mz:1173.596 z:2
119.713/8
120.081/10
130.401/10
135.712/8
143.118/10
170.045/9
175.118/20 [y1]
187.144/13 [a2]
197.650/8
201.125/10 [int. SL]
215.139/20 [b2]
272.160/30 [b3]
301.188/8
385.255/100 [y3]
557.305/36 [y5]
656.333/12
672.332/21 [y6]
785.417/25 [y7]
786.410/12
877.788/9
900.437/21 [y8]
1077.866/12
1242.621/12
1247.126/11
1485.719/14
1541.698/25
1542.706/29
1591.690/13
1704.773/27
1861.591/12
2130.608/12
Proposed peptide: TLGLGSLYGENDLLDLDGDPLR
Probability correct: 90%
Formula: C102H164N26O37
Monoisotopic mass: 2345.1751 Da
Cleavages seen: 8 of 21
Taxon: Homo sapiens
Observed mass: 2345.177 Da
Order not shown by the fragments: T1-L2, L4-L14, G18-D19, P20-L21

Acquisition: The sample was prepared from Homo sapiens. Sample conditions: strain: VCaP; material: prostate cancer cell line. The proteins underwent trypsin digestion. Data were collected with HCD fragmentation on Q Exactive Plus.